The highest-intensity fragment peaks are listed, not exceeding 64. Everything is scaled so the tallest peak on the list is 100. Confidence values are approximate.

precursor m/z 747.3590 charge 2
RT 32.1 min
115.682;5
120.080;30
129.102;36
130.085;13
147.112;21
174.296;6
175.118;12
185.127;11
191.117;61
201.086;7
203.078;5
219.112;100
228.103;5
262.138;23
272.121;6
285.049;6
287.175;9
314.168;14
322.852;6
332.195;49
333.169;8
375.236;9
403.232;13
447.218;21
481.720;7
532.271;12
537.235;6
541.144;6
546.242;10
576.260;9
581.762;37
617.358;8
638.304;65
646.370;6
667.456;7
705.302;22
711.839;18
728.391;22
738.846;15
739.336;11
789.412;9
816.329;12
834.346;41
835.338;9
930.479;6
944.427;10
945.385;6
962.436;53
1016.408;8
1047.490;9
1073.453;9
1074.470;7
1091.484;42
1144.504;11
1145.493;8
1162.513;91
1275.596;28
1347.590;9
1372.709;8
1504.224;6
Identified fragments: 147.112 y1, 262.138 y2, 447.218 y4, 576.260 y5, 705.302 y6, 834.346 y7, 962.436 y8, 481.720 y8++, 1091.484 y9, 546.242 y9++, 1162.513 y10, 581.762 y10++, 1275.596 y11, 638.304 y11++, 711.839 y12++, 219.112 b2, 332.195 b3, 403.232 b4, 532.271 b5, 789.412 b7, 1047.490 b9, 1347.590 b12, 129.102 y1-H2O, 130.085 y1-NH3, 816.329 y7-H2O, 944.427 y8-H2O, 537.235 y9-H2O++, 1145.493 y10-NH3, 1144.504 b10-NH3, 191.117 a2, 375.236 a4, 738.846 p-NH3++, 185.127 IA internal, 201.086 AE internal, 314.168 IAE internal, 120.080 imm. F
Top candidate: AFIAEKEEENADK, secure
PTMs: none; Chemical formula: C64H100N16O25; Calculated monoisotopic mass: 1492.7046 Da; Bonds covered: 11 of 12; Observed mass: 1492.703 Da; Residues the ladder does not order: N10-A11

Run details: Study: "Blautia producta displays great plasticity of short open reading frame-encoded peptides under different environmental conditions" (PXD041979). Sample species: Blautia producta ATCC 27340 = DSM 2950. Conditions of this sample: strain: DSM 2950; genome: CP039126; material: cells; time: exponential phase; medium: YCFA; extract: low-molecular-weight fraction, basic depletion (ACN/TEAB). Protease: trypsin. Precursors were fragmented using HCD.